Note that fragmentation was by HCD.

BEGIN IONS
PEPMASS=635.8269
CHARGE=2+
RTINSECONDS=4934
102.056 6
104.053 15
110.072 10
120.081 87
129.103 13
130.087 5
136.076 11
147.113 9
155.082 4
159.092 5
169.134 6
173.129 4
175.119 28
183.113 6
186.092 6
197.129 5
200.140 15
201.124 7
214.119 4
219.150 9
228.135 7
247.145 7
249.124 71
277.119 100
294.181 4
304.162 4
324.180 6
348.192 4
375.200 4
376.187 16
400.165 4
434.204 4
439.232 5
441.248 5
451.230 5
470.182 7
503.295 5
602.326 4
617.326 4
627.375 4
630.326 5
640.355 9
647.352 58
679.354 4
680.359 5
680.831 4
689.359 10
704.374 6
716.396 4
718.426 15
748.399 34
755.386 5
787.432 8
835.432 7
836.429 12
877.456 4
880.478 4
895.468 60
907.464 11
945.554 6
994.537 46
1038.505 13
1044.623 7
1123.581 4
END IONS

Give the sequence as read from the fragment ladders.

Precursor m/z 635.8269, charge 2+, neutral mass 1269.639 Da.

y series, read from the C-terminus, starting from water plus a proton (19.018):
y1 175.119: +156.101 = R
y2 304.162: +129.043 = E
y3 451.230: +147.068 = F
y5 647.352: +196.122 = tentatively P + V, order unknown
y6 748.399: +101.047 = T
y7 895.468: +147.069 = F
y8 994.537: +99.069 = V
y9 1123.581: +129.044 = E
From the last y ion to the intact peptide (MH+): 147.07 = F

From a start of one proton (1.007), the b ions read from the N-terminal end:
b2 277.119: +276.112 = tentatively E + F, order unknown
b3 376.187: +99.068 = V

Putting the steps together: FEVFT{196.122}FER. This is not a full sequence.

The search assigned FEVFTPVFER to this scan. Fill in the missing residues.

- PV: calculated 196.121, observed 196.122
The peptide's calculated mass is 1269.639 Da.

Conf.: secure
Labelled peaks: 102.056 = imm E | 120.081 = imm F | 169.134 = internal PV-CO | 175.119 = y1 | 197.129 = internal PV | 219.150 = internal VF-CO | 247.145 = internal VF | 249.124 = a2 | 277.119 = b2 | 304.162 = y2 | 324.180 = y5^2 | 348.192 = a3 | 376.187 = b3 | 434.204 = y3-NH3 | 439.232 = y7-H2O^2 | 451.230 = y3 | 630.326 = y5-NH3 | 647.352 = y5 | 748.399 = y6 | 877.456 = y7-H2O | 895.468 = y7 | 994.537 = y8 | 1123.581 = y9
Probable second peptide in the scan: INKPGNMIMAFSNLAER (3+, m/z 635.99): 228.135 = b2 | 375.200 = y3 | 602.326 = y5 | 689.359 = y6 | 755.386 = b7 | 836.429 = y7 | 907.464 = y8 | 1038.505 = y9